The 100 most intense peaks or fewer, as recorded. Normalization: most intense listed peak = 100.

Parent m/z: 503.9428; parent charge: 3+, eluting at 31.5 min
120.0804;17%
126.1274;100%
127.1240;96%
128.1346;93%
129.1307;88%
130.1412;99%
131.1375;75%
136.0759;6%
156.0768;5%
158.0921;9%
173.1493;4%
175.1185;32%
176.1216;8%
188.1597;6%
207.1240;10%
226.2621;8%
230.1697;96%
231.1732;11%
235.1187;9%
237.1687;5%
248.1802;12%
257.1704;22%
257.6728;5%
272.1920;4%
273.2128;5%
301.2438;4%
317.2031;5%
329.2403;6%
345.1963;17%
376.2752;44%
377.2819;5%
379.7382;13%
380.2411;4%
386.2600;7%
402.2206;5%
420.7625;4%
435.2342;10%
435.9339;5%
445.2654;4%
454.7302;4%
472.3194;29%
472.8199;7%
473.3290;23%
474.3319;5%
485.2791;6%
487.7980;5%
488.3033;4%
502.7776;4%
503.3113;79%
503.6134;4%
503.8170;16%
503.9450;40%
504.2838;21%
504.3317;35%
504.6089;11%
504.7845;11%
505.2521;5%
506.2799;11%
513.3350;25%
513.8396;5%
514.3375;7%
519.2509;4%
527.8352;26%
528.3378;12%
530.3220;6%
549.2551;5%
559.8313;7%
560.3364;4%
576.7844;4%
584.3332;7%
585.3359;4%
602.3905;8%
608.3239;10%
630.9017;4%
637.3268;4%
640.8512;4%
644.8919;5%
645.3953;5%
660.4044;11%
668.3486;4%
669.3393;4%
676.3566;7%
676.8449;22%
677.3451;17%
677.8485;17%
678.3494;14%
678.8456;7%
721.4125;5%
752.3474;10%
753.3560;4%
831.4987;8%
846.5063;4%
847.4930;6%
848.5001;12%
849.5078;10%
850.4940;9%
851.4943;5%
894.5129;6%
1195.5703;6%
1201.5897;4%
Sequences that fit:
1) [TMT6plex]-FEMDREPK[TMT6plex]	near certain
Modifications: a TMT 6/10/11-plex tag on the N-terminus and a TMT 6/10/11-plex tag on K8 | Formula: C61[13C]8H110N14[15N]2O19S | Calculated mass: 1508.8063 Da | Error: +0.2 ppm | Share of listed intensity explained: 54%
Explained peaks: 126.1274 tag reporter; 130.1412 tag reporter; 230.1697 whole tag; 127.1240 tag reporter; 128.1346 tag reporter; 129.1307 tag reporter; 131.1375 tag reporter; 376.2752 y1; 503.9450 prec^3+; 473.3290 y2; 504.2838 prec^3+ isotope; 120.0804 imm F; 379.7382 y4^2+; 231.1732 whole tag isotope; 506.2799 b2; 752.3474 b4; 474.3319 y2 isotope; 237.1687 y2^2+; 377.2819 y1 isotope; 519.2509 b6^2+; 454.7302 b5^2+; 380.2411 y4^2+ isotope; 753.3560 b4 isotope; 637.3268 b3

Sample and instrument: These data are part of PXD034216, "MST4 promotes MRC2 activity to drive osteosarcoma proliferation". Material from Homo sapiens was analysed. Conditions of this sample: strain: SaOS-2; material: osteosarcoma cells; tmt mix: MST4 overexpression and empty vector control, three replicates each. Peptides were generated by digestion with trypsin. Peptides were fragmented with HCD and the spectra were recorded on Orbitrap Fusion.